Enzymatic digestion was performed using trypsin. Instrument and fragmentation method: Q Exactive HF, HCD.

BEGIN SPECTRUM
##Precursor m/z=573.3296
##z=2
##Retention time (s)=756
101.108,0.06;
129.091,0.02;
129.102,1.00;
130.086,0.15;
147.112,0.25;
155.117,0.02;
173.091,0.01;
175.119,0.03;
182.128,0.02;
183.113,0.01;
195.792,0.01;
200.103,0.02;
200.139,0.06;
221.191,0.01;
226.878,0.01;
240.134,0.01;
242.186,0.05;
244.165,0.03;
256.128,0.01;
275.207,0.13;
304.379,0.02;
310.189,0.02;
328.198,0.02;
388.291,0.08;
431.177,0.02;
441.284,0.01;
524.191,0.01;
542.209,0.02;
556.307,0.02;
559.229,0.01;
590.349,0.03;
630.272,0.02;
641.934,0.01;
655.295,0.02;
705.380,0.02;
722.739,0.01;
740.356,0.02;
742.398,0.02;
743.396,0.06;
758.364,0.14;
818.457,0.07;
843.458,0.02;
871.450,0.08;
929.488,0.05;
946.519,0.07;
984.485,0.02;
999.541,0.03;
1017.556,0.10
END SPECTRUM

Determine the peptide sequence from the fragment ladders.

Precursor m/z 573.3296 at 2+ works out to 1144.645 Da neutral mass.

y series | from C-terminus | start H2O + H+ (19.018):
y1 147.112: +128.094 = K
y2 275.207: +128.095 = K
y3 388.291: +113.084 = L/I
y5 590.349: +202.058 = perhaps A + M, or C + V, or D + S (order unknown)
y6 705.380: +115.031 = D
y7 818.457: +113.077 = L/I
y8 946.519: +128.062 = Q
y9 1017.556: +71.037 = A
Difference between MH+ and the last y ion: 128.10 = K

We read the b series from the N-terminus, starting from a proton (1.007):
b2 200.139: +199.132 = perhaps A + K (order unknown)
b3 328.198: +128.059 = Q
b4 441.284: +113.086 = L/I
b5 556.307: +115.023 = D
b7 758.364: +202.057 = perhaps D + S (order unknown)
b8 871.450: +113.086 = L/I
b9 999.541: +128.091 = K
(MH+ - H2O) less the final b ion: 128.10 = K

Putting the steps together: KAQLD[202.057]LKK. This is not a full sequence. L is written for L/I.

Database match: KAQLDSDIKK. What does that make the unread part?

SD accounts for the 202.057 gap (calc. 202.059).
Calculated mass 1144.645 Da; observed 1144.645 Da.

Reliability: 99%
What each peak is: a1+ = 101.108, y1-H2O+ = 129.102, y1-NH3+ = 130.086, y1+ = 147.112, b2-H2O+ = 182.128, b2-NH3+ = 183.113, internal AQ = 200.103, b2+ = 200.139, internal IK = 242.186, y2+ = 275.207, b3-H2O+ = 310.189, b3+ = 328.198, y3+ = 388.291, internal LDSD = 431.177, b4+ = 441.284, b5+ = 556.307, y5+ = 590.349, y6+ = 705.380, b7-H2O+ = 740.356, b7+ = 758.364, y7+ = 818.457, a8+ = 843.458, b8+ = 871.450, y8-NH3+ = 929.488, y8+ = 946.519, b9+ = 999.541, y9+ = 1017.556